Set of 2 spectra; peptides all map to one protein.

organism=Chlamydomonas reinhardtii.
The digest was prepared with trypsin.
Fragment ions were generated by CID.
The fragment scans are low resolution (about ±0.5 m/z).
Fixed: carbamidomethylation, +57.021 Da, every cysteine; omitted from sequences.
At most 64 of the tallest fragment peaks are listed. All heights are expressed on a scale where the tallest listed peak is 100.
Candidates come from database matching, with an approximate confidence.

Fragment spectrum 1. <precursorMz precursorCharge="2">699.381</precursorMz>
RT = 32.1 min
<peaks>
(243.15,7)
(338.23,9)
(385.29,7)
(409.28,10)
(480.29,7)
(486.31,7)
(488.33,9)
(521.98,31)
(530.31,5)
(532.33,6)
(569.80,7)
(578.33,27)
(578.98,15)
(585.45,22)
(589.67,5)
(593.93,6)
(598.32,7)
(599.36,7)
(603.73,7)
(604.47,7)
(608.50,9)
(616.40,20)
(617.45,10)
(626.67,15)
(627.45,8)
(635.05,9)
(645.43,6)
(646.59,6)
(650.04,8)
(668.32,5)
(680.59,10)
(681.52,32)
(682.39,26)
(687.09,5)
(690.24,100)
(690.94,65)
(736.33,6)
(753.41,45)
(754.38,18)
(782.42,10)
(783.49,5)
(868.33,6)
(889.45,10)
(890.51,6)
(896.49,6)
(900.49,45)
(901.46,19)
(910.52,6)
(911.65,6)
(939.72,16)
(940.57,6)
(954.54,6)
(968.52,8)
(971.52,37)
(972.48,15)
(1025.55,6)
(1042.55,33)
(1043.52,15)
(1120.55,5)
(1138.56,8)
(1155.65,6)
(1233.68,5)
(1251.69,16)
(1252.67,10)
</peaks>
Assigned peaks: 338.23 b3-H2O+, 409.28 b4-H2O+, 480.29 b5-H2O+, 486.31 y8++, 488.33 y4+, 521.98 y9++, 578.33 y10++, 598.32 y5-H2O+, 616.40 y5+, 617.45 y5+ isotope, 635.05 y11++, 645.43 b6+, 690.24 prec-H2O++, 736.33 y6-NH3+, 753.41 y6+, 754.38 y6+ isotope, 782.42 b7+, 783.49 b7+ isotope, 900.49 y7+, 901.46 y7+ isotope, 910.52 b8+, 954.54 y8-NH3+, 971.52 y8+, 972.48 y8+ isotope, 1025.55 y9-NH3+, 1042.55 y9+, 1043.52 y9+ isotope, 1120.55 b10-H2O+, 1138.56 b10+, 1155.65 y10+, 1233.68 b11-H2O+, 1251.69 b11+, 1252.67 b11+ isotope
ID: ELIAAFHQNNIK (confidence 99%)

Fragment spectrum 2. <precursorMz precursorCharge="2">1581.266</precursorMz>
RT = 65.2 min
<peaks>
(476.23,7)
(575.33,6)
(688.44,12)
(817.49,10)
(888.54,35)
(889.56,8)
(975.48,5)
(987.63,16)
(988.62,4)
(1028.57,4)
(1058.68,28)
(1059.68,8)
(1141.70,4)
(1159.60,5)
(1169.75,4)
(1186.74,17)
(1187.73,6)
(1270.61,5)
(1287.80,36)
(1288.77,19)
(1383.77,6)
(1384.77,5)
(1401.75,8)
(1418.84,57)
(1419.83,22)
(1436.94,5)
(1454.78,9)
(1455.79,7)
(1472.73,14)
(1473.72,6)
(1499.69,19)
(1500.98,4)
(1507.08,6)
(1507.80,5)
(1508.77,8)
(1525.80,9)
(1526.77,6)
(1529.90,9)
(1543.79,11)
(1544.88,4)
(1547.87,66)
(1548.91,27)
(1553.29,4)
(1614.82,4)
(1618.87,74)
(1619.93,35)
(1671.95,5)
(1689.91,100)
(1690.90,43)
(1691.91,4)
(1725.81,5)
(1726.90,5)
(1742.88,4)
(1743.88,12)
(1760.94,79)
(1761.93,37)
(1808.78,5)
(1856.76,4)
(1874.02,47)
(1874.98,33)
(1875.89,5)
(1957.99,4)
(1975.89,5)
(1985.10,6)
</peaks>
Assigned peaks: 476.23 y4+, 575.33 y5+, 688.44 y6+, 817.49 y7+, 888.54 y8+, 889.56 y8+ isotope, 975.48 b9+, 987.63 y9+, 988.62 y9+ isotope, 1028.57 b10-H2O+, 1058.68 y10+, 1059.68 y10+ isotope, 1141.70 b11-H2O+, 1159.60 b11+, 1169.75 y11-NH3+, 1186.74 y11+, 1187.73 y11+ isotope, 1270.61 b12-H2O+, 1287.80 y12+, 1383.77 b13-H2O+, 1401.75 b13+, 1418.84 y13+, 1419.83 y13+ isotope, 1454.78 b14-H2O+, 1472.73 b14+, 1473.72 b14+ isotope, 1525.80 b15-H2O+, 1529.90 y14-H2O+, 1543.79 b15+, 1544.88 b15+ isotope, 1547.87 y14+, 1548.91 y14+ isotope, 1614.82 b16+, 1618.87 y15+, 1619.93 y15+ isotope, 1671.95 y16-H2O+, 1689.91 y16+, 1690.90 y16+ isotope, 1725.81 b17-H2O+, 1742.88 y17-H2O+, 1743.88 b17+, 1760.94 y17+, 1761.93 y17+ isotope, 1856.76 b18-H2O+, 1874.02 y18+, 1957.99 b19-H2O+, 1975.89 b19+, 1985.10 y19-H2O+
ID: SQSTQNDVDALELAAAEMTQAVAELVATER (confidence 99%)

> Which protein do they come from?
Alpha-amylase (CHLRE_08g362450v5, A0A2K3DGK5).

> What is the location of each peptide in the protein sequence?
SQSTQNDVDALELAAAEMTQAVAELVATER (195-224), ELIAAFHQNNIK (375-386).

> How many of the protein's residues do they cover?
The covered part amounts to 42 of 706 residues (6%).